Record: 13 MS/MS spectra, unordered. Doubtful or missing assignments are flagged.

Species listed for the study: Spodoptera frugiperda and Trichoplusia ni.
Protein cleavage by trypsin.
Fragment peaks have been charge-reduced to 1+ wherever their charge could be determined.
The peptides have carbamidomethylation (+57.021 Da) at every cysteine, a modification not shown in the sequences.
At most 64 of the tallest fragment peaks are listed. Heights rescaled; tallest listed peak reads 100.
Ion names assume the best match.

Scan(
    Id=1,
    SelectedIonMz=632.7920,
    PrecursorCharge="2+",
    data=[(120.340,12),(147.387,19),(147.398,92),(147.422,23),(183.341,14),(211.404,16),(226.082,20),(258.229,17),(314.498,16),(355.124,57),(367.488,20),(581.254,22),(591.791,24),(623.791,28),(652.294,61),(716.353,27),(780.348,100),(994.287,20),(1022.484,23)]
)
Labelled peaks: y(4) at 581.254, y(5) +A at 652.294, y(6) +Q at 780.348, y(8) +EL at 1022.484, y(6)-CH4SO at 716.353, b(2)-NH3 at 226.082, b(3)-NH3 at 355.124, prec-H2O^2+ at 623.791
Likeliest peptide: QNELQAMM[Oxidation]QR
Chance of being right: 65%
Other contenders: QNELQAM[Oxidation]MQR (confidence 25%)

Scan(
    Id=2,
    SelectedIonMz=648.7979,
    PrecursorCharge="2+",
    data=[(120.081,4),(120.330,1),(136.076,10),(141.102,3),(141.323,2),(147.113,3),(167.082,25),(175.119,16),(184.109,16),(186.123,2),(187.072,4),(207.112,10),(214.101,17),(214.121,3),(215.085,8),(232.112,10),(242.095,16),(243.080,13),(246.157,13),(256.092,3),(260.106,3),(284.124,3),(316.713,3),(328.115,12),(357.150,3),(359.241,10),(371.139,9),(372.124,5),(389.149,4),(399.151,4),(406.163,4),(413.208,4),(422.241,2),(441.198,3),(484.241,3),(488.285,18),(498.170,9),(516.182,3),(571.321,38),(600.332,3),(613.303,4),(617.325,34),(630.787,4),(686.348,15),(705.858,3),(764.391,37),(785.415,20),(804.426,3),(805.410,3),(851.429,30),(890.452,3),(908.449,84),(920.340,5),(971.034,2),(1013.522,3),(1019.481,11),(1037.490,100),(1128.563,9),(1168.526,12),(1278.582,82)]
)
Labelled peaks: y(1) +R at 175.119, y(2) +A at 246.157, y(3) +I at 359.241, y(4) +E at 488.285, y(5) +E at 617.325, y(6) +F at 764.391, y(7) +S at 851.429, y(8) +G at 908.449, y(9) +E at 1037.490, y(10) +M at 1168.526, b(2) +QM at 260.106, b(3) +E at 389.149, y(9)-H2O at 1019.481, b(2)-H2O at 242.095, b(2)-NH3 at 243.080, b(3)-H2O at 371.139, b(3)-NH3 at 372.124, b(5)-NH3 at 516.182, b(8)-H2O at 920.340, a(2) at 232.112, internal-EG at 187.072, internal-FEE at 406.163, imm F at 120.081
Likeliest peptide: QMEGSFEEIAR
Chance of being right: 99%
Other contenders: none
Modified residues: none
Chemical formula: C54H85N15O20S
Calculated mass: 1295.5816 Da
Error: -0.3 ppm
Matched intensity: 56%
Bond coverage: 10 of 10
Order not fixed by the main ion series: none

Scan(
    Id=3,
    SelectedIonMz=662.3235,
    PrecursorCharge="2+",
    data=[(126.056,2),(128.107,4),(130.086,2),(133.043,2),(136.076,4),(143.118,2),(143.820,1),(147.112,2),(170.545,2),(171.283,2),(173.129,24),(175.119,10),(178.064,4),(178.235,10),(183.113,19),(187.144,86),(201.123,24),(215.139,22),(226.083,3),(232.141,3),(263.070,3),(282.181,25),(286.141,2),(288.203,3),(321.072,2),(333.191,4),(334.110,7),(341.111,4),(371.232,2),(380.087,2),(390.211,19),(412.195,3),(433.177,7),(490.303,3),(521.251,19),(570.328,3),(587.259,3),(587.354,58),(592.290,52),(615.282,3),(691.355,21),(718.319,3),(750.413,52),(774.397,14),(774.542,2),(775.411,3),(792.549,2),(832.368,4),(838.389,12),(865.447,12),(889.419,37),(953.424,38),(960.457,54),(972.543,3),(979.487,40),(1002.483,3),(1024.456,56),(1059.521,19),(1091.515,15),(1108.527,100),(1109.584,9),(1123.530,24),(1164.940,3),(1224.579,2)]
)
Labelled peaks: y(1) +R at 175.119, y(2) +G at 232.141, y(3) +T at 333.191, y(4) +G at 390.211, y(5) +M at 521.251, y(6) +A at 592.290, y(7) +V at 691.355, y(8) +M[Oxidation] at 838.389, y(9) +D at 953.424, y(10) +A at 1024.456, y(11) +V at 1123.530, y(12) +T at 1224.579, b(2) +VT at 201.123, b(4) +VA at 371.232, y(8)-CH4SO at 774.397, y(9)-CH4SO at 889.419, y(10)-CH4SO at 960.457, b(2)-H2O at 183.113, b(3)-H2O at 282.181, b(6)-H2O at 615.282, a(2) at 173.129, internal-VAD at 286.141, internal-ADM[Oxidation] at 334.110, internal-VADM[Oxidation] at 433.177
Likeliest peptide: VTVADM[Oxidation]VAMGTGR
Chance of being right: 99%
Other contenders: none
Modified residues: oxidation on M6
Chemical formula: C53H94N16O19S2
Calculated mass: 1322.6323 Da
Error: +0.1 ppm
Matched intensity: 49%
Bond coverage: 12 of 12
Order not fixed by the main ion series: none

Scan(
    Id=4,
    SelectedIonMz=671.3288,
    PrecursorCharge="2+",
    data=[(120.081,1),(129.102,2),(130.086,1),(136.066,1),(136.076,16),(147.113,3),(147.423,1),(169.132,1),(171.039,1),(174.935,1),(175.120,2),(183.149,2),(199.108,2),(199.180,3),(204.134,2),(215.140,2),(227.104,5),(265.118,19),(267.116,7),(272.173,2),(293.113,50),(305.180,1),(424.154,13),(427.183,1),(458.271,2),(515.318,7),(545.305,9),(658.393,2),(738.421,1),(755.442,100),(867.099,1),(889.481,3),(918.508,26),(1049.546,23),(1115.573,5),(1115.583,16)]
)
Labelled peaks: y(1) +R at 175.120, y(4) +PVS at 458.271, y(5) +S at 545.305, y(6) +L at 658.393, y(7) +P at 755.442, y(8) +Y at 918.508, y(9) +M at 1049.546, b(2) +YE at 293.113, b(3) +M at 424.154, y(7)-NH3 at 738.421, a(2) at 265.118, imm Y at 136.076
Likeliest peptide: YEMYPLSPVSR
Chance of being right: 99%
Other contenders: none
Modified residues: none
Chemical formula: C61H92N14O18S
Calculated mass: 1340.6435 Da
Error: -0.3 ppm
Matched intensity: 79%
Bond coverage: 7 of 10
Order not fixed by the main ion series: Y1-E2, P8-S10

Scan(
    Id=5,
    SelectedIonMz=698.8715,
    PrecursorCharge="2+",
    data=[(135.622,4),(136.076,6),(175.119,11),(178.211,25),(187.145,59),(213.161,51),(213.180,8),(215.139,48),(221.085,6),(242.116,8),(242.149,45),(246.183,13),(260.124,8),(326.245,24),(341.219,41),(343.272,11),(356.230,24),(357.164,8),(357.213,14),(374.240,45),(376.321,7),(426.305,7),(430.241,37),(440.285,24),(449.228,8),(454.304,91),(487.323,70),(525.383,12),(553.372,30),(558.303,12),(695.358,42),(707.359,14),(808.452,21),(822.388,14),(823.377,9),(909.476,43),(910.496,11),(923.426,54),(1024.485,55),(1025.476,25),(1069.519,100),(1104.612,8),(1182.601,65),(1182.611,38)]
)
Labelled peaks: y(1) +R at 175.119, y(4) +PSA at 430.241, y(5) +Q at 558.303, y(6) +H at 695.358, y(7) +I at 808.452, y(8) +T at 909.476, y(9) +C at 1069.519, y(10) +I at 1182.601, b(2) +TI at 215.139, a(2) at 187.145
Likeliest peptide: TIICTIHQPSAR
Chance of being right: 99%
Other contenders: none
Modified residues: only the fixed ones
Chemical formula: C59H101N19O18S
Calculated mass: 1395.7293 Da
Error: -0.6 ppm
Matched intensity: 35%
Bond coverage: 8 of 11
Order not fixed by the main ion series: T1-I2, P9-A11

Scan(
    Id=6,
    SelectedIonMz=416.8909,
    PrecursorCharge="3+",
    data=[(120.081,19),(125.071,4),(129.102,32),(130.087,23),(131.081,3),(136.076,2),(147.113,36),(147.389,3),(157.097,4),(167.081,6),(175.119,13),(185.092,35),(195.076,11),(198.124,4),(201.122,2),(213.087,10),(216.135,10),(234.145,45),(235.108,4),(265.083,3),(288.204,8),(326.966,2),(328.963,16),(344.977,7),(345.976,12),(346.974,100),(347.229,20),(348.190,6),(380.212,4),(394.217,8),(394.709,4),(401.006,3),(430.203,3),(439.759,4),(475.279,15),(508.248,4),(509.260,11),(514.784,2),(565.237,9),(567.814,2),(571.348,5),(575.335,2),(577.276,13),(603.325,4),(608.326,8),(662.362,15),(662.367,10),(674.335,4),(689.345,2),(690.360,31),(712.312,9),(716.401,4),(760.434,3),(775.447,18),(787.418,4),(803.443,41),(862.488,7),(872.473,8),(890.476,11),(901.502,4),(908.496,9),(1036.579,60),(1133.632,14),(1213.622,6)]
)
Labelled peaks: y(1) +K at 147.113, y(2) +S at 234.145, y(3) +L at 347.229, y(7)^2+ at 439.759, y(8)^2+ +A at 475.279, y(9) +S at 1036.579, y(10) +P at 1133.632, b(2) +DP at 213.087, y(1)-H2O at 129.102, y(1)-NH3 at 130.087, y(2)-H2O at 216.135, b(2)-H2O at 195.076, a(2) at 185.092, internal-SADR at 430.203, imm F at 120.081
Likeliest peptide: DPSADRFILSK
Chance of being right: 99%
Other contenders: none
Modified residues: none
Chemical formula: C55H89N15O18
Calculated mass: 1247.6510 Da
Error: -0.1 ppm
Matched intensity: 42%
Bond coverage: 7 of 10
Order not fixed by the main ion series: D5-I8

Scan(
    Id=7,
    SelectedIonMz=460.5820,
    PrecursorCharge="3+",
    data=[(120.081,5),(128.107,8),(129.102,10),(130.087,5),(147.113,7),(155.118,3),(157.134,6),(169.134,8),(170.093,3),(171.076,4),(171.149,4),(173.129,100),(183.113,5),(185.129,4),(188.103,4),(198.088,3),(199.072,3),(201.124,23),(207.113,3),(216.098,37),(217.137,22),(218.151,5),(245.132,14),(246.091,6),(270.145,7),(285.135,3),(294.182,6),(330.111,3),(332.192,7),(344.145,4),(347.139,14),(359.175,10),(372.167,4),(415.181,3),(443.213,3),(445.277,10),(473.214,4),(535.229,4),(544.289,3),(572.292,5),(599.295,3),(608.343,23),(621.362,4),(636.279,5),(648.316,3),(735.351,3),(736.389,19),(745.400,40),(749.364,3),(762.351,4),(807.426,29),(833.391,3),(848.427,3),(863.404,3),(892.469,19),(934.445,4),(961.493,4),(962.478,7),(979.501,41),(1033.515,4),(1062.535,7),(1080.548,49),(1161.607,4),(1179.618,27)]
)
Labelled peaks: y(1) +K at 147.113, y(2) +A at 218.151, y(3) +N at 332.192, y(4) +L at 445.277, y(5) +Y at 608.343, y(6) +H at 745.400, y(7) +F at 892.469, y(8) +S at 979.501, y(9) +T at 1080.548, y(10) +V at 1179.618, b(2) +TV at 201.124, y(1)-H2O at 129.102, y(1)-NH3 at 130.087, y(8)-H2O at 961.493, y(8)-NH3 at 962.478, y(9)-H2O at 1062.535, y(10)-H2O at 1161.607, b(2)-H2O at 183.113, a(2) at 173.129, internal-FH at 285.135, internal-SFH at 372.167, internal-TSFH at 473.214, internal-SFHY at 535.229, imm F at 120.081
Likeliest peptide: TVVTSFHYLNAK
Chance of being right: 99%
Other contenders: none
Modified residues: none
Chemical formula: C64H98N16O18
Calculated mass: 1378.7245 Da
Error: -0.2 ppm
Matched intensity: 60%
Bond coverage: 10 of 11
Order not fixed by the main ion series: T1-V2

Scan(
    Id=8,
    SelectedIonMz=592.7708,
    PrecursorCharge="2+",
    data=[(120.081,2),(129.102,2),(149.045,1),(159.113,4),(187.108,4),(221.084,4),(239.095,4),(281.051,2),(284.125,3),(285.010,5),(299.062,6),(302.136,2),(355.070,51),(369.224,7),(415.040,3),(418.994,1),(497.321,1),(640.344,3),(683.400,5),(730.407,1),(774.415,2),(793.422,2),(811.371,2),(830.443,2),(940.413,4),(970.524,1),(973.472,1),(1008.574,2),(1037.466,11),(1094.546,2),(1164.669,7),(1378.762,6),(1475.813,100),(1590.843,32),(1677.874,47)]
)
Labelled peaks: y(7) at 811.371, y(8) +E at 940.413, y(9) +P at 1037.466, y(1)-H2O at 129.102, y(9)-CH4SO at 973.472, imm F at 120.081
Likeliest peptide: FPESAM[Oxidation]IMDK
Chance of being right: 45%
Other contenders: FPESAMIM[Oxidation]DK (confidence 45%)

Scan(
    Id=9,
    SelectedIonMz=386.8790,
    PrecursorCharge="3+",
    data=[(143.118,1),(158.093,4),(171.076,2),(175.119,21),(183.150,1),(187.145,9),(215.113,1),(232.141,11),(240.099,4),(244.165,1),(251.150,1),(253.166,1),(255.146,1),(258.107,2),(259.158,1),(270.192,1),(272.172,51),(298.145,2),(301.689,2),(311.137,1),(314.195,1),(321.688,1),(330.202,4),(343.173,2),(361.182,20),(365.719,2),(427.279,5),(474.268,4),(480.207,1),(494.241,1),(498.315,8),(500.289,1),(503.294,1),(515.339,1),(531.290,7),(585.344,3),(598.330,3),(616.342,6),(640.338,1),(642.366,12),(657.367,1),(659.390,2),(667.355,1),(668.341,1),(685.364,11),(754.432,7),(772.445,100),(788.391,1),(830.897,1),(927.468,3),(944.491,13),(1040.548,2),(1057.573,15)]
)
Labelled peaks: y(1) +R at 175.119, y(2) +G at 232.141, y(3) +E at 361.182, y(4) +I at 474.268, y(5) +G at 531.290, y(7) +EQ at 788.391, y(8) +R at 944.491, y(9) +L at 1057.573, b(4) at 500.289, b(6) +QG at 685.364, y(1)-NH3 at 158.093, y(2)-NH3 at 215.113, y(3)-H2O at 343.173, y(8)-NH3 at 927.468, y(9)-NH3 at 1040.548, b(6)-H2O at 667.355, b(6)-NH3 at 668.341, a(2) at 187.145, a(6) at 657.367
Likeliest peptide: TLREQGIEGR
Chance of being right: 99%
Other contenders: none
Modified residues: none
Chemical formula: C47H83N17O17
Calculated mass: 1157.6153 Da
Error: -0.1 ppm
Matched intensity: 35%
Bond coverage: 9 of 9
Order not fixed by the main ion series: none

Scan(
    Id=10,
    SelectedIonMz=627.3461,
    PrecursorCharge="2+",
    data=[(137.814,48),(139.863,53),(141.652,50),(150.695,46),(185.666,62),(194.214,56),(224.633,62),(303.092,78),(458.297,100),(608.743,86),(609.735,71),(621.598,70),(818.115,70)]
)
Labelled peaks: y(4) at 458.297
Likeliest peptide: NHLTSKDPTLK
Chance of being right: 60%
Other contenders: none

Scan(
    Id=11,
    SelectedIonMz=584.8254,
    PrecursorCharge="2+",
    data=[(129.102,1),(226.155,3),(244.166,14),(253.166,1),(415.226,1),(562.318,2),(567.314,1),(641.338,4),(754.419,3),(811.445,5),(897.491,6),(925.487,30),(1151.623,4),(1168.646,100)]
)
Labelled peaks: y(2) +PK at 244.166, y(4) +GN at 415.226, b(5) at 641.338, b(6) +L at 754.419, b(7) +G at 811.445, b(8) +N at 925.487, y(1)-H2O at 129.102, y(2)-H2O at 226.155, b(2)-NH3 at 253.166, a(8) at 897.491, prec at 1168.646
Likeliest peptide: IRQNELGNPK
Chance of being right: 90%
Other contenders: none
Modified residues: none
Chemical formula: C49H85N17O16
Calculated mass: 1167.6360 Da
Error: +0.2 ppm
Matched intensity: 96%
Bond coverage: 4 of 9
Order not fixed by the main ion series: I1-E5, P9-K10

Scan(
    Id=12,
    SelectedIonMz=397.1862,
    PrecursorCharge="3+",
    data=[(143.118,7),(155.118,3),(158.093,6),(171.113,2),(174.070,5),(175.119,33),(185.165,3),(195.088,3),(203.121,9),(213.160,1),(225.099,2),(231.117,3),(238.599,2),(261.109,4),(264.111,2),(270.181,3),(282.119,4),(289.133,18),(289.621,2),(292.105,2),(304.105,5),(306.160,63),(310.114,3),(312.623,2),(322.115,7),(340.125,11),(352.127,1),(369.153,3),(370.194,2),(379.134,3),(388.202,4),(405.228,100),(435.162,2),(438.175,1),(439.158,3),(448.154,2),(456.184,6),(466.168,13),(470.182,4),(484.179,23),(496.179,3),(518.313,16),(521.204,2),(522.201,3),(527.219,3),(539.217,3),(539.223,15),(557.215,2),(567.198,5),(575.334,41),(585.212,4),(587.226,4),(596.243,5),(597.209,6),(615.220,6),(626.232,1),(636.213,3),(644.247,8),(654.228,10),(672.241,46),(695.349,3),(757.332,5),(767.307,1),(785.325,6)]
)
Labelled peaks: y(1) +R at 175.119, y(2) +M at 306.160, y(3) +V at 405.228, y(3)^2+ at 203.121, y(4) +L at 518.313, y(5) +G at 575.334, b(3) +DSH at 340.125, b(5) +GS at 484.179, b(6) +M at 615.220, b(7) +G at 672.241, b(8) +L at 785.325, y(1)-NH3 at 158.093, y(2)-NH3 at 289.133, y(3)-NH3 at 388.202, b(3)-H2O at 322.115, b(4)-H2O at 379.134, b(5)-H2O at 466.168, b(6)-H2O at 597.209, b(7)-H2O at 654.228, b(8)-H2O at 767.307, a(5) at 456.184, a(6) at 587.226, a(7) at 644.247, a(8) at 757.332, internal-GL-CO at 143.118, internal-GL at 171.113, internal-LV-CO at 185.165, internal-HG at 195.088, internal-LV at 213.160, internal-SH at 225.099, internal-VM at 231.117, internal-SHG-H2O at 264.111, internal-GLV at 270.181, internal-SHG at 282.119, internal-SHGS at 369.153
Likeliest peptide: DSHGSMGLVMR
Chance of being right: 99%
Other contenders: none
Modified residues: none
Chemical formula: C47H80N16O16S2
Calculated mass: 1188.5380 Da
Error: -1.0 ppm
Matched intensity: 84%
Bond coverage: 7 of 10
Order not fixed by the main ion series: D1-H3, G4-S5

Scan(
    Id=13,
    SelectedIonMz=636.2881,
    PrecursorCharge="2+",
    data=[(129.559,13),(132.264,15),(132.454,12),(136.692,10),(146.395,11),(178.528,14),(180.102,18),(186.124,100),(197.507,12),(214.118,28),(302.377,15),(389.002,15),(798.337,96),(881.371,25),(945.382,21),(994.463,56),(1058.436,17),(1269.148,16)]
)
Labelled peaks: y(7) at 798.337, y(8) +M[Oxidation] at 945.382, y(9) +I at 1058.436, b(2) +NV at 214.118, y(8)-CH4SO at 881.371, y(9)-CH4SO at 994.463, a(2) at 186.124
Likeliest peptide: NVIM[Oxidation]YSNDSGR
Chance of being right: 90%
Other contenders: none
Modified residues: oxidation on M4
Chemical formula: C51H82N16O20S
Calculated mass: 1270.5612 Da
Error: +0.4 ppm
Matched intensity: 69%
Bond coverage: 3 of 10
Order not fixed by the main ion series: N1-V2, Y5-R11